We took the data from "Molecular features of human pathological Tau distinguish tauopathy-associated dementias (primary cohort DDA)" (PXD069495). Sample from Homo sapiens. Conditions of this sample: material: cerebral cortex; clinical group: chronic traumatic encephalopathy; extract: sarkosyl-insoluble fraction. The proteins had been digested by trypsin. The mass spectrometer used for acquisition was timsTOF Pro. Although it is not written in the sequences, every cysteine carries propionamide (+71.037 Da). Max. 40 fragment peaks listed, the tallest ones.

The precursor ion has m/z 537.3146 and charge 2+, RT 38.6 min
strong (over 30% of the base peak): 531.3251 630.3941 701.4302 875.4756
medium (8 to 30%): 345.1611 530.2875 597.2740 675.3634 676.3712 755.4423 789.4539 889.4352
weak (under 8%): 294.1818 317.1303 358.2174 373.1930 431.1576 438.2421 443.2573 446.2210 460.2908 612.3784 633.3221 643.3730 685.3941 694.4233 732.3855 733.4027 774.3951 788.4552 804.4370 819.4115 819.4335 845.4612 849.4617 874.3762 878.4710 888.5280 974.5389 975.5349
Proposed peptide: VVCAVATALR
Conf.: high
Molecular formula: C46H84N14O13S
Theoretical neutral mass: 1072.6063 Da
Precursor error: +7.8 ppm
Bonds covered: 6 of 9
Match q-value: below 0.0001
Protein match: Catenin delta-2 (CTNND2, Q9UQB3)
Protein positions: 908-917
Species: Homo sapiens
Order not fixed by the main ion series: T7-R10
Assigned peaks:
m/z 875.4756: y(8)
m/z 701.4302: y(7)
m/z 630.3941: y(6)
m/z 531.3251: y(5)
m/z 345.1611: int. VCA
m/z 460.2908: y(4)
m/z 438.2421: y(8) 2+
m/z 373.1930: b(3)
m/z 974.5389: y(9)
m/z 443.2573: y(4)-NH3
m/z 612.3784: y(6)-H2O